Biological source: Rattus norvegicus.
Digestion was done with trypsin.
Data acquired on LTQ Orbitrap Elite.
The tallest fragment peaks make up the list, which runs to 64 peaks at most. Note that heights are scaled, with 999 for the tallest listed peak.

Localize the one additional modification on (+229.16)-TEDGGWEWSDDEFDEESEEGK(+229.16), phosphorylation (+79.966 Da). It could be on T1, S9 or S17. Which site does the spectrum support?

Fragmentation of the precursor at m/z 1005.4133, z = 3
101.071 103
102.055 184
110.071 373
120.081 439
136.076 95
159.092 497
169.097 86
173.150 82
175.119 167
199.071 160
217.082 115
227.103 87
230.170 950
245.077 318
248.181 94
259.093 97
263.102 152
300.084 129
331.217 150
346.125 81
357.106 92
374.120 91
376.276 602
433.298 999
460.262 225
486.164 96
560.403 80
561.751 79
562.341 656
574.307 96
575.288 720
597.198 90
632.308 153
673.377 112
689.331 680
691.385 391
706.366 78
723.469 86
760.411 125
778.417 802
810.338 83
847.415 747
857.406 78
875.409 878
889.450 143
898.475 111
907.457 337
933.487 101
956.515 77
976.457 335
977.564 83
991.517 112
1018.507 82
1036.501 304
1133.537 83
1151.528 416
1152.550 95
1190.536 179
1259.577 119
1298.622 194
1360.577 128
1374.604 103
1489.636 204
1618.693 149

(+229.16)-TEDGGWEWS(+79.97)DDEFDEESEEGK(+229.16), modified at S9. It is S9, and not T1, that fits b3 at 575.288, b5 at 689.331 and b6 at 875.409. Supporting ion data: y5 at 778.417, y6 at 907.457 and y8 at 1151.528. Fit: S9, not S17.

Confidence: secure, 99%
What each peak is: imm. E (102.055), imm. F (120.081), imm. W (159.092), internal ES-H2O (199.071), internal ES (217.082), intact tag (230.170), internal ED (245.077), internal EE (259.093), internal FD (263.102), b1 (331.217), internal EES (346.125), internal DEE (374.120), y1 (376.276), y2 (433.298), b2 (460.262), y3 (562.341), b3 (575.288), b4 (632.308), y4-H2O (673.377), b5 (689.331), y4 (691.385), y5-H2O (760.411), y5 (778.417), a6 (847.415), b6-H2O (857.406), b6 (875.409), y6-H2O (889.450), y6 (907.457), y7 (1036.501), y8 (1151.528), b8 (1190.536)